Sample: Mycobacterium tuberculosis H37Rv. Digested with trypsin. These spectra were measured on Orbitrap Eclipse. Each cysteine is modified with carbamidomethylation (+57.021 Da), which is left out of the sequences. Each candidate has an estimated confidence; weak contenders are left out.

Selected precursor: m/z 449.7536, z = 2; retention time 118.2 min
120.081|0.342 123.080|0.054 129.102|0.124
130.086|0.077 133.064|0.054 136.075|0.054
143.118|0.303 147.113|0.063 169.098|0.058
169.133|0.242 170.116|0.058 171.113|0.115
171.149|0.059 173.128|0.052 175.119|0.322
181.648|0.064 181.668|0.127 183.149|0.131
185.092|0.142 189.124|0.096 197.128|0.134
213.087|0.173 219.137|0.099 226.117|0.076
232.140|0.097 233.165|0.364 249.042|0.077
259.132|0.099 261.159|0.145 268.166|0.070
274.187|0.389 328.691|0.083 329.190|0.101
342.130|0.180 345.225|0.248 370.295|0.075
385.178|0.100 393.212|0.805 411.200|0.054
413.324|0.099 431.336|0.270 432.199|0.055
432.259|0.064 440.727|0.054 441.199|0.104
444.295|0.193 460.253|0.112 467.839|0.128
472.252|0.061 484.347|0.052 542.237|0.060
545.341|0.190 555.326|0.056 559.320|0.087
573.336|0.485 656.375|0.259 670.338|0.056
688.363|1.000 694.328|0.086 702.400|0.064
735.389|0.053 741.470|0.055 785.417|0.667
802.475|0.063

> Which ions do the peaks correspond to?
[(175.12, "y1"), (183.15, "a2"), (232.14, "y2"), (342.13, "internal-PDE"), (345.23, "y3"), (393.21, "y7 2+"), (441.20, "internal-PDEV"), (444.30, "y4"), (555.33, "y5-H2O"), (573.34, "y5"), (688.36, "y6"), (785.42, "y7")]

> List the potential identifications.
IPDEVLGR
Assignment confidence: 0.99

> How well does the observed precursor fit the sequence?
Calculated m/z: 449.7533; error: +0.7 ppm.

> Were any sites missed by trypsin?
No, none.